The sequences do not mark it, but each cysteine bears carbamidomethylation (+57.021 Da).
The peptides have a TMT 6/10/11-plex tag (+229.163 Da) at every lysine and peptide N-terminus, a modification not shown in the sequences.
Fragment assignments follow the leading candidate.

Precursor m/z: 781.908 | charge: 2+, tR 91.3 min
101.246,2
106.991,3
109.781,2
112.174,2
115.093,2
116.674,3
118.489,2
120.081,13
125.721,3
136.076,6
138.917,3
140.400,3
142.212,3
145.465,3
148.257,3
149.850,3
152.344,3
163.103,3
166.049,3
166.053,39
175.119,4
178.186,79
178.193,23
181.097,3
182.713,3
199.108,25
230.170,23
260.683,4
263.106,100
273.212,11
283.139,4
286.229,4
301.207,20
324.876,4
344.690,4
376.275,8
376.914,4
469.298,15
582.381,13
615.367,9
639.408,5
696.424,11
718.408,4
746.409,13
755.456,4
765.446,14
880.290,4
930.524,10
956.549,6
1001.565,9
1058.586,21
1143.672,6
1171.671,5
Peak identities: 166.05 -> y1 +M[+15.9949]; 263.11 -> y2 +P; 301.21 -> b1 +A; 469.30 -> b3 +PA; 582.38 -> b4 +L; 639.41 -> b5 +G; 696.42 -> b6 +G; 930.52 -> b8 +SF; 1001.57 -> b9 +A; 1058.59 -> b10 +G; 1171.67 -> b11 +L; 199.11 -> y2-CH4SO; 765.45 -> b7-H2O; 273.21 -> a1; 1143.67 -> a11; 120.08 -> immonium F; 230.17 -> intact tag
Peptide: APALGGSFAGLEPM[+15.9949], 0.80 or APALGGSFAGLEP[+15.9949]M, 0.20
Observed mass: 1561.801 Da

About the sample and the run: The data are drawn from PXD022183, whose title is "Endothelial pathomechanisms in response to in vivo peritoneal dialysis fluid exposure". Species: Homo sapiens. The peptides come from proteins digested with trypsin. Acquisition: HCD on Q Exactive.